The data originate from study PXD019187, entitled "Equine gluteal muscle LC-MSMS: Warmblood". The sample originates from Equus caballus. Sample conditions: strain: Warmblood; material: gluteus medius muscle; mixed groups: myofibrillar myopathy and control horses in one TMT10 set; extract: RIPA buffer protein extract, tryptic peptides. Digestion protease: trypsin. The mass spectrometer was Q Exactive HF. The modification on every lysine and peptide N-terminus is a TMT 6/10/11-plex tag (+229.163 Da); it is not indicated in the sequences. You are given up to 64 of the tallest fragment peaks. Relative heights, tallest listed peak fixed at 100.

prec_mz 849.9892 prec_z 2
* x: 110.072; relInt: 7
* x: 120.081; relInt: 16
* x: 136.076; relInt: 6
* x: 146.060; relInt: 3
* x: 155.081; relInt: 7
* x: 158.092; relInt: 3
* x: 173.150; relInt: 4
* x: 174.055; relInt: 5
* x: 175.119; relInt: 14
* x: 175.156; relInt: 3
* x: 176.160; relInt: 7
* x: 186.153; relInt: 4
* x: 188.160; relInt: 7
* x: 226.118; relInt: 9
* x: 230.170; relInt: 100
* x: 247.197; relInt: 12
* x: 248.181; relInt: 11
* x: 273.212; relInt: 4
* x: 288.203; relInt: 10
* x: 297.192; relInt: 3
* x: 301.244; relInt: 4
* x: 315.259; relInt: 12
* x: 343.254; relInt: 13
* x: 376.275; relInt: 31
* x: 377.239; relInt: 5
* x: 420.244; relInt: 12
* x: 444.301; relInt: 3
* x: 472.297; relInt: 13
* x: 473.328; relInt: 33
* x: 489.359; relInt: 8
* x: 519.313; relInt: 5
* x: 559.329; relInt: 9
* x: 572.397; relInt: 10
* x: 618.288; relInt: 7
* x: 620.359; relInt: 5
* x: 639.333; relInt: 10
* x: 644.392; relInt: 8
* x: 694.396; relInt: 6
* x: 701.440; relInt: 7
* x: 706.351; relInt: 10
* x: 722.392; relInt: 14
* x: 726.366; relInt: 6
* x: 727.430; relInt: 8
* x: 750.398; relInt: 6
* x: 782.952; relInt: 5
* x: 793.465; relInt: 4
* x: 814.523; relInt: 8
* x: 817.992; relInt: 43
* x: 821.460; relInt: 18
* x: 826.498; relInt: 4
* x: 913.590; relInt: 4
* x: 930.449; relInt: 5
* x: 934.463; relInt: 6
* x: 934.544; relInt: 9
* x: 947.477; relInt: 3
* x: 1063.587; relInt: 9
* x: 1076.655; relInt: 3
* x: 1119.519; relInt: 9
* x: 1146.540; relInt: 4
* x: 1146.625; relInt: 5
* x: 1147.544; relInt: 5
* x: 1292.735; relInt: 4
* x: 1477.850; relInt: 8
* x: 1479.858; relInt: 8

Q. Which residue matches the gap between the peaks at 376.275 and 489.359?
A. The residue mass of leucine or isoleucine (L/I) is 113.084, which matches the gap of 113.084.

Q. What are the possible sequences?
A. {"IESYVIEM(+15.99)LK": "99%"}

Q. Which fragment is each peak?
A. 136.076 -> imm Y, 230.170 -> whole tag, 315.259 -> a1, 343.254 -> b1, 376.275 -> y1, 444.301 -> a2, 472.297 -> b2, 489.359 -> y2, 559.329 -> b3, 572.397 -> y3-CH4SO, 694.396 -> a4, 701.440 -> y4-CH4SO, 722.392 -> b4, 793.465 -> a5, 814.523 -> y5-CH4SO, 817.992 -> parent-CH4SO^2, 821.460 -> b5, 913.590 -> y6-CH4SO, 934.544 -> b6, 1063.587 -> b7, 1076.655 -> y7-CH4SO, 1146.625 -> b8-CH4SO, 1292.735 -> y9-CH4SO

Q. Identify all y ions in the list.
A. y1 and y2.

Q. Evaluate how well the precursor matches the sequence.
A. That is an error of -2.4 ppm, since the calculated m/z is 849.9912.

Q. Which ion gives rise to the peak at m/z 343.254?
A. It is b1 at m/z 343.254: the first residue (I), charge 1+.